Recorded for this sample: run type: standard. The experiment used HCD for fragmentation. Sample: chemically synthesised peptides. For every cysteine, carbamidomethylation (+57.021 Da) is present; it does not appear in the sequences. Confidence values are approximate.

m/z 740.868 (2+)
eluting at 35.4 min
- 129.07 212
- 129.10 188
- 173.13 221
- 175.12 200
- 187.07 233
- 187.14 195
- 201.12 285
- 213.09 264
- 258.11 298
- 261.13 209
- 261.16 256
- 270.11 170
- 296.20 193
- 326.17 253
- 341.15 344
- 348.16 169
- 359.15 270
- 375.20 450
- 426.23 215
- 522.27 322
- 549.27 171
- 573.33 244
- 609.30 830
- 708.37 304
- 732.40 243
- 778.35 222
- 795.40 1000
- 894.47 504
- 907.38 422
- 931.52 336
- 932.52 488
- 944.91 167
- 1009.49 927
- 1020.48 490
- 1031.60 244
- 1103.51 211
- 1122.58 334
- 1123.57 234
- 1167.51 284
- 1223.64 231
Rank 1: AGETLDVSVSFNGGK (0.99)
Mods: none; Theoretical neutral mass: 1479.7205 Da; Bonds covered: 11 of 14; Neutral mass: 1479.721 Da; Order not shown by the fragments: A1-G2, G13-K15
Matched peaks: 129.07 b2 | 129.10 y1-H2O | 187.07 int. GE | 258.11 b3 | 261.16 y3 | 341.15 b4-H2O | 359.15 b4 | 375.20 y4 | 522.27 y5 | 609.30 y6 | 708.37 y7 | 795.40 y8 | 894.47 y9 | 1009.49 y10 | 1122.58 y11 | 1223.64 y12